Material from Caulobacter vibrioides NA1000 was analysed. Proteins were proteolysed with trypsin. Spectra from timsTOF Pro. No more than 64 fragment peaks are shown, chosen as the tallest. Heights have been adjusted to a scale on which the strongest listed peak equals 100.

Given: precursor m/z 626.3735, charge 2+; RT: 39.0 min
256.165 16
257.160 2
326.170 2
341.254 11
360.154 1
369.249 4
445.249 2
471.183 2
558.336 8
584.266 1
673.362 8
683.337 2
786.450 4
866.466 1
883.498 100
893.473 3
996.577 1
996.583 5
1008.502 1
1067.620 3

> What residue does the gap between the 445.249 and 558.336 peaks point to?
A residue mass of 113.084, that of leucine or isoleucine (L/I), matches the observed gap of 113.087.

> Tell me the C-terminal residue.
Arginine (R)

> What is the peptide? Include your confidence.
LAAIPIDLQAAR
Probability correct: 0.99

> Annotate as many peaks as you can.
- 445.249: y4
- 558.336: y5
- 673.362: y6
- 786.450: y7
- 883.498: y8
- 996.583: y9
- 1067.620: y10
- 256.165: b3
- 369.249: b4
- 866.466: y8-NH3
- 341.254: a4
- 326.170: internal-PID

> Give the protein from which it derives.
Type I secretion protein CdzB, adaptor (cdzB, A0A0H3C5E3), residues 227 to 238.

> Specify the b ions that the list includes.
b3 and b4.

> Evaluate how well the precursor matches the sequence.
By calculation the m/z is 626.3746, which means an error of -1.8 ppm.

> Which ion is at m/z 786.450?
m/z 786.450 corresponds to y7, i.e. the last 7 residues (IDLQAAR), charge 1+.